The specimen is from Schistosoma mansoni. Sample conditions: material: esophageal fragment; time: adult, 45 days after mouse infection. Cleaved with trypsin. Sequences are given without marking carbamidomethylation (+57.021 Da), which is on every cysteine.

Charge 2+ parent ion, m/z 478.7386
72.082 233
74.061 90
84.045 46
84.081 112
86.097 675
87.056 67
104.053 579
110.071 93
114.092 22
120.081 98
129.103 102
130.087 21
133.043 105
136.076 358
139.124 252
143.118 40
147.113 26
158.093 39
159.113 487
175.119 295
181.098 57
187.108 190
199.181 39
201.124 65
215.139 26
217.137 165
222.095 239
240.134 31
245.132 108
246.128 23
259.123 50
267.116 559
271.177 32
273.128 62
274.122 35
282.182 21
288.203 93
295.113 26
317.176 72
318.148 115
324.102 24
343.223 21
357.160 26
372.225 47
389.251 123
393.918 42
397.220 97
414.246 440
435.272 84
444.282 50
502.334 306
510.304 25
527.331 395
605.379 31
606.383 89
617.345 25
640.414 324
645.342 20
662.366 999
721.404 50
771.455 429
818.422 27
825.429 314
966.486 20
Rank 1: MYCLTIR [99%]
Calculated monoisotopic mass: 955.4619 Da
Cleavages seen: 6 of 6
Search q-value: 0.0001
Species: Schistosoma mansoni
Peak annotations: 175.119 is y1; 288.203 is y2; 389.251 is y3; 502.334 is y4; 662.366 is y5; 825.429 is y6; 295.113 is b2; 158.093 is y1-NH3; 271.177 is y2-NH3; 372.225 is y3-NH3; 645.342 is y5-NH3; 267.116 is a2; 215.139 is int. LT; 246.128 is int. CL-CO; 274.122 is int. CL; 324.102 is int. YC; 74.061 is Imm-T; 86.097 is Imm-L/I; 104.053 is Imm-M; 133.043 is Imm-C(cam); 136.076 is Imm-Y